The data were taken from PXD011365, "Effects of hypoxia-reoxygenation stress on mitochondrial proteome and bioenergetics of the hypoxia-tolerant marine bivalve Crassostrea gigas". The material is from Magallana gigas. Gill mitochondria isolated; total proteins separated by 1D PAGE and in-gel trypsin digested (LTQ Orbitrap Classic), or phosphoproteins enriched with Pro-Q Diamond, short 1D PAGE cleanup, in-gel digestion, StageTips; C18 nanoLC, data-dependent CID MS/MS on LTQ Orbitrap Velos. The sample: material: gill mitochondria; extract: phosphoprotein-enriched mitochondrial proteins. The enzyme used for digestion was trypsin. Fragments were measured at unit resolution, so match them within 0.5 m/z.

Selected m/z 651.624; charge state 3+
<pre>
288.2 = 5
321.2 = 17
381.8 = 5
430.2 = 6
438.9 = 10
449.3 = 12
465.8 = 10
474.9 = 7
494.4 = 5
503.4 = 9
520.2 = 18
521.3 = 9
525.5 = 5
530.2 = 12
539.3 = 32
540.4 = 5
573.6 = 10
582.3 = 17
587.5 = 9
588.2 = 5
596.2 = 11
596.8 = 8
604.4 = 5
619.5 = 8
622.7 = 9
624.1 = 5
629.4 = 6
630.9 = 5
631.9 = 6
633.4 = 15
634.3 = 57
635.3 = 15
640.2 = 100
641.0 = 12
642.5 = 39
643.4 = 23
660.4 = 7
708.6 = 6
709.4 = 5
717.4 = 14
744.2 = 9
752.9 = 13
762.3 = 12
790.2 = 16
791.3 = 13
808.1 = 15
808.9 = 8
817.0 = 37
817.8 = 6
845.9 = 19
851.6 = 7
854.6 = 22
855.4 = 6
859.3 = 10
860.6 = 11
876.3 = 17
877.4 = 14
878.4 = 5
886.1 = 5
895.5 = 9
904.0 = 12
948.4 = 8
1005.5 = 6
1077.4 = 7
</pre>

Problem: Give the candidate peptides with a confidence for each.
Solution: NMDKDSVSAENQNAQSSK [confident]

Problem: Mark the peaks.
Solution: 634.3: y6, 817.0: b15++, 854.6: y16++, 520.2: y5, 582.3: y11++, 876.3: y8, 321.2: y3, 790.2: b7, 635.3: y6 isotope, 717.4: b13++, 752.9: b14++, 449.3: y4, 904.0: b17++, 762.3: y7, 860.6: b16++, 596.2: b11++, 465.8: b9-H2O++, 859.3: b8-H2O or y8-NH3, 503.4: y9++, 521.3: y5 isotope, 948.4: b9, 1077.4: b10, 660.4: b12++, 474.9: b9++, 1005.5: y9, 631.9: y12++, 381.8: y7++

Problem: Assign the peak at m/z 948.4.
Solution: m/z 948.4 is identified as b9, representing the first 9 residues (NMDKDSVSA), charge 1+.

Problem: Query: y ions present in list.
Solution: y3, y4, y5, y6, y7, y8, y9, y11, y12 and y16.

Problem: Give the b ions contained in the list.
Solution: b7, b9, b10, b11, b12, b13, b14, b15, b16 and b17.

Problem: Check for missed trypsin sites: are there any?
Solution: 1, namely after K4.